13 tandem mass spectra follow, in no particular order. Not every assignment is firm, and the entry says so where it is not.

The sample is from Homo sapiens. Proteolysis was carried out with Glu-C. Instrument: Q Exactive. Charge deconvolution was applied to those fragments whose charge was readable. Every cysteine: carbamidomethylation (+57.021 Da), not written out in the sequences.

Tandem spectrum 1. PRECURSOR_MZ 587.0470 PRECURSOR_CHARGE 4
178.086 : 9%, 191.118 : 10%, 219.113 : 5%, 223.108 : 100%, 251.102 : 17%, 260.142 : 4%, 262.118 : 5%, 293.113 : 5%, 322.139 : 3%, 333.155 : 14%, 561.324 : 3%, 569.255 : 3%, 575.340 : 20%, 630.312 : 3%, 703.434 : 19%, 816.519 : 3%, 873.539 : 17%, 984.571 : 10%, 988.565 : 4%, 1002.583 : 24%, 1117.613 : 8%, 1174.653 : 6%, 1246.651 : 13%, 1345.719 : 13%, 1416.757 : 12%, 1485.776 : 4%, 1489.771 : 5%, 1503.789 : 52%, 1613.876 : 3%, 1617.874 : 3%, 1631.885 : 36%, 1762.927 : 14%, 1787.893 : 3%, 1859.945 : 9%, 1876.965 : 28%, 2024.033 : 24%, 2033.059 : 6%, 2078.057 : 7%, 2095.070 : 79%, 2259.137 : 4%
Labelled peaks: 575.34 = y5 | 703.43 = y6 | 816.52 = y7 | 873.54 = y8 | 1002.58 = y9 | 1117.61 = y10 | 1246.65 = y11 | 1345.72 = y12 | 1416.76 = y13 | 1503.79 = y14 | 1631.89 = y15 | 1762.93 = y16 | 1876.97 = y17 | 2024.03 = y18 | 2095.07 = y19 | 251.10 = b2 | 322.14 = b3 | 984.57 = y9-H2O | 1485.78 = y14-H2O | 1613.88 = y15-H2O | 1859.95 = y17-NH3 | 2078.06 = y19-NH3 | 223.11 = a2 | 191.12 = internal-AF-CO | 219.11 = internal-AF | 260.14 = internal-MK | 262.12 = internal-FN | 333.16 = internal-AFN
Call: SYAFNMKSAVEDEGLKGK(me3)ISE
Conf.: 80%
Other contenders: something unlisted, 20%

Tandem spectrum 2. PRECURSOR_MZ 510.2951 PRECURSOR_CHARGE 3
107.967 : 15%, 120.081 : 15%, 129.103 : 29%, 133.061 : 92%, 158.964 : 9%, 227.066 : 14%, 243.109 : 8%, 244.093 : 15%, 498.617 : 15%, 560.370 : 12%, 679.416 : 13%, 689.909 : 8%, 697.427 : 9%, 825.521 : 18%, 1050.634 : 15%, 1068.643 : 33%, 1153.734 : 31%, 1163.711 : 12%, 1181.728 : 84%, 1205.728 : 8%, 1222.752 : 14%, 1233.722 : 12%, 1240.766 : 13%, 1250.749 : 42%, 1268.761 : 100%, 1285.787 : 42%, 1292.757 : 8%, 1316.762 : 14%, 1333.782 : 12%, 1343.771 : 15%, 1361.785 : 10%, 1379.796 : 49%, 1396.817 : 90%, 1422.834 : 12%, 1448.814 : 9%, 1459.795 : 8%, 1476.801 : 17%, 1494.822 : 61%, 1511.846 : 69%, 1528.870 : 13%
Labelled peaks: 133.06 = y1 | 560.37 = b4 | 697.43 = b5 | 825.52 = b6 | 1068.64 = b8 | 1181.73 = b9 | 1268.76 = b10 | 1396.82 = b11 | 243.11 = y2-H2O | 244.09 = y2-NH3 | 679.42 = b5-H2O | 1050.63 = b8-H2O | 1163.71 = b9-H2O | 1250.75 = b10-H2O | 1379.80 = b11-NH3 | 689.91 = b11-H2O 2+ | 1153.73 = a9 | 1240.77 = a10 | 1528.87 = prec | 120.08 = imm F
Call: FKRKHKKDISQN
Conf.: 99%

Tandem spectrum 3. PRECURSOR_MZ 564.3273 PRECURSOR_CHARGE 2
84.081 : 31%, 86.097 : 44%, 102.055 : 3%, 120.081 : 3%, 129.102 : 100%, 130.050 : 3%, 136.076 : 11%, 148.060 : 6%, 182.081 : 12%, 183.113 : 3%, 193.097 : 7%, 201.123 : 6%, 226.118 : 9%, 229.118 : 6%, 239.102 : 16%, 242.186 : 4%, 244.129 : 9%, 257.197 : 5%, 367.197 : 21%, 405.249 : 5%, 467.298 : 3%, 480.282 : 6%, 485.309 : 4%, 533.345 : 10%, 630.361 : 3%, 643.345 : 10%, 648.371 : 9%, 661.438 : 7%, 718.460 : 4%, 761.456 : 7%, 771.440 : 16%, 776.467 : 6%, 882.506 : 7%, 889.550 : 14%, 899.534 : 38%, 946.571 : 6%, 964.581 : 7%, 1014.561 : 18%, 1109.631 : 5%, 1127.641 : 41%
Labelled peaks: 182.08 = y1 | 239.10 = y2 | 367.20 = y3 | 480.28 = y4 | 643.35 = y5 | 771.44 = y6 | 899.53 = y7 | 1014.56 = y8 | 229.12 = b2 | 485.31 = b4 | 648.37 = b5 | 761.46 = b6 | 889.55 = b7 | 946.57 = b8 | 882.51 = y7-NH3 | 467.30 = b4-H2O | 630.36 = b5-H2O | 201.12 = a2 | 1127.64 = prec | 242.19 = internal-IK | 244.13 = internal-DK | 257.20 = internal-KK | 405.25 = internal-KYI | 533.35 = internal-KKYI | 84.08 = imm K-NH3 | 86.10 = imm L/I | 136.08 = imm Y
Call: LDKKYIKGY
Conf.: 99%

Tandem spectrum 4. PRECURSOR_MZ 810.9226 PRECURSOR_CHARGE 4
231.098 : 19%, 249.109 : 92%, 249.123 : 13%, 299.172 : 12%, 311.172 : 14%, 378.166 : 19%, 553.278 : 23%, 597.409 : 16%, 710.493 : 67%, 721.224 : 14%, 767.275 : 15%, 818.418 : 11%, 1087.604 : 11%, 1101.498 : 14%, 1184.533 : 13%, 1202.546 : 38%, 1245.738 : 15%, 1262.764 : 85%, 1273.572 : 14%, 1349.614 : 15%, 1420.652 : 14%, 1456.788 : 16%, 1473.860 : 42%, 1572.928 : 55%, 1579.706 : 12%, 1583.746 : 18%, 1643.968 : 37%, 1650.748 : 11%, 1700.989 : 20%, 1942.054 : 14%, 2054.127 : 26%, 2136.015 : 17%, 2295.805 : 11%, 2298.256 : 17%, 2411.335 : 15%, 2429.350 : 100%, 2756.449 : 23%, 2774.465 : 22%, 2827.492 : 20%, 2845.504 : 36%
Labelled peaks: 249.11 = y2 | 597.41 = b5 | 710.49 = b6 | 1262.76 = b11 | 1473.86 = b13 | 1572.93 = b14 | 1643.97 = b15 | 1700.99 = b16 | 2411.34 = b22 | 2774.47 = b25 | 2845.50 = b26 | 231.10 = y2-H2O | 378.17 = y3-H2O | 1579.71 = y14-H2O | 1650.75 = y15-H2O | 1245.74 = b11-NH3 | 2756.45 = b25-H2O | 2827.49 = b26-H2O | 249.12 = internal-FT | 311.17 = internal-PNV | 553.28 = internal-PPPFN
Call: LVQKKIPPPFNPNVAGPDDIRNFDTAFTE
Conf.: 90%

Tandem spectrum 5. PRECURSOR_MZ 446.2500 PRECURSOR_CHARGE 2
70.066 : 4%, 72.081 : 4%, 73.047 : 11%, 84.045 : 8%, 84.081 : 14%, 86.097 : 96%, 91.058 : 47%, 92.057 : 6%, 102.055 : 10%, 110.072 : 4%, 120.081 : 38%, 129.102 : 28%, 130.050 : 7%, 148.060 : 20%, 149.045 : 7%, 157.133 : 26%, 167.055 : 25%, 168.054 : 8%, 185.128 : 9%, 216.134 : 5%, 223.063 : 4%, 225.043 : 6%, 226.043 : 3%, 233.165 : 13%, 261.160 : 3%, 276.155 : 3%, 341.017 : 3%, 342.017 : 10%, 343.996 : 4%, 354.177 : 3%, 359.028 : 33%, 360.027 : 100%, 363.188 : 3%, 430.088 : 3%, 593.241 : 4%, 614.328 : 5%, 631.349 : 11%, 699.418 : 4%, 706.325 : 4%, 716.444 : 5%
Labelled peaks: no assignments
Call: not identified

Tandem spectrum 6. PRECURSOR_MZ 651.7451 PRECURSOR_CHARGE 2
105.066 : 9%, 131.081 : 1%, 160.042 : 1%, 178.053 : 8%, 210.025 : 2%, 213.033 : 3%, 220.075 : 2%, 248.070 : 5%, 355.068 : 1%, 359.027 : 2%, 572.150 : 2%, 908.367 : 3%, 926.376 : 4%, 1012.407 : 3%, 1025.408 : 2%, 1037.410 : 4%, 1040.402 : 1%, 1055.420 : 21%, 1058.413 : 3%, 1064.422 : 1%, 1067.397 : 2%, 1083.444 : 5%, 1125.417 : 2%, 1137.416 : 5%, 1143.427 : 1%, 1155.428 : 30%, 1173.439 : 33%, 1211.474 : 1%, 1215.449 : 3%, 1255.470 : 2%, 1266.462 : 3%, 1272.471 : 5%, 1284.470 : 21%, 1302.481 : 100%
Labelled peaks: 572.15 = y5 | 1055.42 = y10 | 1215.45 = y11 | 248.07 = b2 | 1155.43 = b11 | 1037.41 = y10-H2O | 1137.42 = b11-H2O | 220.08 = a2 | 1302.48 = prec
Call: SCPSVSIPSSDE + a calcium ion in place of two protons (+37.947 Da) (site open)
Conf.: 40%
Other contenders: something unlisted, 60%

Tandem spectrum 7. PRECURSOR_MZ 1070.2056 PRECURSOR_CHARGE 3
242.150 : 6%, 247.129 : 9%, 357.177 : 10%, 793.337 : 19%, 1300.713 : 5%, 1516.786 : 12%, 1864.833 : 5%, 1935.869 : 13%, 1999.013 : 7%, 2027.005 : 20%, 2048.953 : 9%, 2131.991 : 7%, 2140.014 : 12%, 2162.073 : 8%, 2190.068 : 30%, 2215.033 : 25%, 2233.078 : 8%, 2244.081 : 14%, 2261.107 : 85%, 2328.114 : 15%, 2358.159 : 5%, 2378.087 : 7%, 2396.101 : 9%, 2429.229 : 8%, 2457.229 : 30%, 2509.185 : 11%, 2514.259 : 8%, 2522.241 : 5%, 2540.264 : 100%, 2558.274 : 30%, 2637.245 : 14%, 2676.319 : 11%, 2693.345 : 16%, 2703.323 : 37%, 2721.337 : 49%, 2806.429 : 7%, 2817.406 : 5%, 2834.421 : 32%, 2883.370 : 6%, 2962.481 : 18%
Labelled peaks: 247.13 = y2 | 2883.37 = y25 | 1300.71 = b11 | 1516.79 = b13 | 2027.01 = b18 | 2190.07 = b19 | 2261.11 = b20 | 2358.16 = b21 | 2457.23 = b22 | 2558.27 = b23 | 2721.34 = b24 | 2834.42 = b25 | 2962.48 = b26 | 357.18 = y3-H2O | 2244.08 = b20-NH3 | 2540.26 = b23-H2O | 2703.32 = b24-H2O | 2817.41 = b25-NH3 | 1999.01 = a18 | 2162.07 = a19 | 2429.23 = a22 | 2693.35 = a24 | 2806.43 = a25 | 242.15 = internal-QI
Call: VILPNNDRHQITDTTNGHYAPVTYIQVE
Conf.: 90%

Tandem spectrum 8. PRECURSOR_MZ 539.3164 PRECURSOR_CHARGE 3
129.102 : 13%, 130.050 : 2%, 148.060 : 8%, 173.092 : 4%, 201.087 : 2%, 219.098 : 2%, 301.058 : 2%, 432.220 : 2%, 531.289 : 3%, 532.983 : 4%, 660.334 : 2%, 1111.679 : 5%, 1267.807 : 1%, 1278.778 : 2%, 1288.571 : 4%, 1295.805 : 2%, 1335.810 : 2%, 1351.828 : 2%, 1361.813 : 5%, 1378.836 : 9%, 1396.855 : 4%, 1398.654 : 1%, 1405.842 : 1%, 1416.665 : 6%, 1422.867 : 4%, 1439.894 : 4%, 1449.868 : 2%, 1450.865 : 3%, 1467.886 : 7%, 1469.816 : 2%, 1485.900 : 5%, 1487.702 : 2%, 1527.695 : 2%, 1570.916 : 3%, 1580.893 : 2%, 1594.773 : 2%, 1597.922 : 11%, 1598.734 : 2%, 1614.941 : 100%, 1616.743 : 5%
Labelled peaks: 148.06 = y1 | 219.10 = y2 | 1111.68 = b9 | 1295.81 = b11 | 1396.86 = b12 | 1467.89 = b13 | 130.05 = y1-H2O | 201.09 = y2-H2O | 1469.82 = y13-NH3 | 1278.78 = b11-NH3 | 1378.84 = b12-H2O | 1449.87 = b13-H2O | 1450.87 = b13-NH3 | 1267.81 = a11 | 1439.89 = a13 | 532.98 = prec-H2O 3+ | 1614.94 = prec
Call: KATRKRVRDALTAE picked at isotope +1
Conf.: 90%

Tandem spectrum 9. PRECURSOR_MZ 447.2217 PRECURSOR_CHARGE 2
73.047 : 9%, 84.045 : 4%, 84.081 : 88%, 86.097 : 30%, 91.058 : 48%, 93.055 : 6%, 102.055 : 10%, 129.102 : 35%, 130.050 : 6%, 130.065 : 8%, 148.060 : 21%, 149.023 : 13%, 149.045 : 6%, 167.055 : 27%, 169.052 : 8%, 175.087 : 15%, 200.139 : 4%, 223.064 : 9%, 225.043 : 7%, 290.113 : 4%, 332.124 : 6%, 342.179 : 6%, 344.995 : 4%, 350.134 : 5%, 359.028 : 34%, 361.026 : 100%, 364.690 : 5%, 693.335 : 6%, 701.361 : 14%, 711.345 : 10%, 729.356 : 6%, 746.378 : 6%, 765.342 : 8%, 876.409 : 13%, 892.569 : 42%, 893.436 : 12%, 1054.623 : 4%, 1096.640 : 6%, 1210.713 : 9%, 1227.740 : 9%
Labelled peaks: 148.06 = y1 | 350.13 = y2 | 765.34 = y6 | 200.14 = b2 | 746.38 = b6 | 130.05 = y1-H2O | 332.12 = y2-H2O | 729.36 = b6-NH3 | 364.69 = b6-H2O 2+ | 893.44 = prec | 84.05 = imm E-H2O | 84.08 = imm K-NH3 | 102.06 = imm E
Call: KAKESW(ox)E
Conf.: 40%
Other contenders: something unlisted, 60%

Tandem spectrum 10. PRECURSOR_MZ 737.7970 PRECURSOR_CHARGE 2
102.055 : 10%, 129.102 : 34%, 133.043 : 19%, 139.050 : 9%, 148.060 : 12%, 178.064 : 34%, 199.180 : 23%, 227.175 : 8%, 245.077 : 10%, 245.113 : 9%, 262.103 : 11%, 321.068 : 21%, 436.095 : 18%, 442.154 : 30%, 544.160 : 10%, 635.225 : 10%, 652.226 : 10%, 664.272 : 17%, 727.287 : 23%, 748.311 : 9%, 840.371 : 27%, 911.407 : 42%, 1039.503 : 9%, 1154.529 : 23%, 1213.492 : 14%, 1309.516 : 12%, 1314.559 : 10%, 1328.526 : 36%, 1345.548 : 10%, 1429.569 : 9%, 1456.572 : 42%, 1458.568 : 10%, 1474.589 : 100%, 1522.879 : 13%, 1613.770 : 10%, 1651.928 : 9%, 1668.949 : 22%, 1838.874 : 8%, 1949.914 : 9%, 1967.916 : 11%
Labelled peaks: 148.06 = y1 | 262.10 = y2 | 727.29 = y7 | 840.37 = y8 | 911.41 = y9 | 1039.50 = y10 | 1154.53 = y11 | 1314.56 = y12 | 321.07 = b2 | 436.10 = b3 | 635.23 = b5 | 748.31 = b6 | 1213.49 = b11 | 664.27 = b12 2+ | 245.08 = y2-NH3 | 1309.52 = b12-H2O | 133.04 = a1 | 1474.59 = prec | 102.06 = imm E
Call: CCDKALGLDSANE + a sodium ion in place of a proton (+21.982 Da) (site open)
Conf.: 90%

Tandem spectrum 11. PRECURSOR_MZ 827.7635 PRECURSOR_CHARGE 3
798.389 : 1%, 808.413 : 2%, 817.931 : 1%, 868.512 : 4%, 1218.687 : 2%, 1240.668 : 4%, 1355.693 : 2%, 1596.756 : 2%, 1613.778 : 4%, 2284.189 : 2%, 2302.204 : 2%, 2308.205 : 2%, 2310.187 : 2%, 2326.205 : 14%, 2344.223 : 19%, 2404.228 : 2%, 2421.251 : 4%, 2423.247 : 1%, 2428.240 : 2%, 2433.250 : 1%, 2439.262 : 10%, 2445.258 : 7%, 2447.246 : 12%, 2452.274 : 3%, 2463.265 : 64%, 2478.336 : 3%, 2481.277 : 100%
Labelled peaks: 1218.69 = y10 | 1355.69 = y11 | 1613.78 = y13 | 868.51 = b7 | 2326.21 = b19 | 1596.76 = y13-NH3 | 798.39 = y13-H2O 2+ | 2308.21 = b19-H2O | 2481.28 = prec
Call: ARIRQKDEEDKARFRGIFSH, carrying a sodium ion in place of a proton (+21.982 Da) at an undetermined site
Conf.: 40%
Other contenders: something unlisted, 60%

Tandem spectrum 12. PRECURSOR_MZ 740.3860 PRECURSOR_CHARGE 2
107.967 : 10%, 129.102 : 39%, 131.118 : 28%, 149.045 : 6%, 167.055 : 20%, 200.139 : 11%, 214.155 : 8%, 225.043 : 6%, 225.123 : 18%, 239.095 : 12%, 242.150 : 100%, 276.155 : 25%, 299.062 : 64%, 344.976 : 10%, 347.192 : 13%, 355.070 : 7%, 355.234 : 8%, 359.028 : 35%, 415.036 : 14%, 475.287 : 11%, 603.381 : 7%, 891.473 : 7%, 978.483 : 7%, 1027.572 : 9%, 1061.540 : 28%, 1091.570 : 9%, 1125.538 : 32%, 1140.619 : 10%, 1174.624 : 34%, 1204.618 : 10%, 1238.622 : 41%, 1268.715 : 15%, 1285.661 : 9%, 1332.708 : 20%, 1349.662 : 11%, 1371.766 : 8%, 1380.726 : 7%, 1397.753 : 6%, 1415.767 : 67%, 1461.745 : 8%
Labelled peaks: 276.16 = y2 | 347.19 = y3 | 475.29 = y4 | 603.38 = y5 | 891.47 = y7 | 1125.54 = y9 | 1238.62 = y10 | 242.15 = b2 | 355.23 = b3 | 1204.62 = b10 | 1332.71 = b11 | 1061.54 = y9-CH4SO | 1174.62 = y10-CH4SO | 1349.66 = y11-NH3 | 225.12 = b2-NH3 | 1140.62 = b10-CH4SO | 1268.72 = b11-CH4SO | 214.16 = a2
Call: LQISM(ox)CQKKAKE
Conf.: 99%

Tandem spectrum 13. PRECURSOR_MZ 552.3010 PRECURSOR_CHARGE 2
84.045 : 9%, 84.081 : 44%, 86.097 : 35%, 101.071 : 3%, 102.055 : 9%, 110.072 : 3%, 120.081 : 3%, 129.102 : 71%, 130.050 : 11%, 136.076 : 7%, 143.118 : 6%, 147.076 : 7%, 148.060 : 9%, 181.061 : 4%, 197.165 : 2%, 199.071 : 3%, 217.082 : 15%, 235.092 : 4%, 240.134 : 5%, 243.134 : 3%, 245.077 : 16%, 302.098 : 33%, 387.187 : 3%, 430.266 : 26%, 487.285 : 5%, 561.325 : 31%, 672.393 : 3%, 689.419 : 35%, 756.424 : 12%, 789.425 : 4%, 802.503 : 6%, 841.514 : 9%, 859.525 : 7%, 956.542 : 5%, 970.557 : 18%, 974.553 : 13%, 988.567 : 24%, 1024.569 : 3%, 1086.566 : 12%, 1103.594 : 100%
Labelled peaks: 148.06 = y1 | 235.09 = y2 | 561.33 = y5 | 689.42 = y6 | 802.50 = y7 | 859.53 = y8 | 430.27 = y8 2+ | 988.57 = y9 | 245.08 = b2 | 302.10 = b3 | 756.42 = b7 | 956.54 = b9 | 130.05 = y1-H2O | 672.39 = y6-NH3 | 841.51 = y8-H2O | 970.56 = y9-H2O | 217.08 = a2 | 1103.59 = prec | 84.05 = imm E-H2O | 84.08 = imm K-NH3 | 86.10 = imm L/I | 102.06 = imm E
Call: DEGLKGK(me2)ISE
Conf.: 85%
Other contenders: something unlisted, 15%